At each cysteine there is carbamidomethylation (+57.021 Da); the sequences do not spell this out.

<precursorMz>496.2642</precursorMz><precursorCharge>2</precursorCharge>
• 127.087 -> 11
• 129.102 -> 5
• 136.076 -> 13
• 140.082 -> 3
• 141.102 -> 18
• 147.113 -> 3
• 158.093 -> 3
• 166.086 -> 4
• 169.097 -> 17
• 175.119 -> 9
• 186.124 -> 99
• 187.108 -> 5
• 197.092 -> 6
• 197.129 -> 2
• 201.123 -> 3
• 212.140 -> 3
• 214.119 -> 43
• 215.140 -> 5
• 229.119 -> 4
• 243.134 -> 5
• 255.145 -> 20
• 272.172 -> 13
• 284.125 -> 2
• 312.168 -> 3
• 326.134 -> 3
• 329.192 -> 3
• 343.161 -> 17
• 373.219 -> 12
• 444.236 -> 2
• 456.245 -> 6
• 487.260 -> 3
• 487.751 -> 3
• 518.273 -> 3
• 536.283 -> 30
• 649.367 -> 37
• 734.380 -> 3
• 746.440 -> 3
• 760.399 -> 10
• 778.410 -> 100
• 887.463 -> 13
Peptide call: NVELYTPR 0.99
Calculated mass: 990.5134 Da
Precursor mass error: +0.4 ppm
Matched intensity: 82%
Bond coverage: 6 of 7
Source protein: Small ribosomal subunit protein eS21 (rps21, Q54BN4)
Position in protein: 5-12
Taxon: Dictyostelium discoideum
Residues the ladder does not order: N1-V2
Fragment assignments: imm(Y) 136.076, y1-NH3+ 158.093, y1+ 175.119, a2+ 186.124, b2-NH3+ 197.092, int(VE-CO) 201.123, b2+ 214.119, int(EL-CO) 215.140, int(VE) 229.119, int(EL) 243.134, y2-NH3+ 255.145, y2+ 272.172, b3-NH3+ 326.134, b3+ 343.161, y3+ 373.219, b4+ 456.245, precursor-H2O++ 487.260, precursor-NH3++ 487.751, y4-H2O+ 518.273, y4+ 536.283, y5+ 649.367, y6-H2O+ 760.399, y6+ 778.410

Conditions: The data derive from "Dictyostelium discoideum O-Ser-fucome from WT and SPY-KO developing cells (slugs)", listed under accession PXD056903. The sample derives from Dictyostelium discoideum. Experimental condition: strain: AX3; genotype: wild type; treatment: immunoprecipitation with anti-O-Ser-fucose antibody; extract: anti-FOS immunoprecipitate. Cleaved with trypsin. For these measurements the instrument was Q Exactive Plus and fragmentation was done by HCD.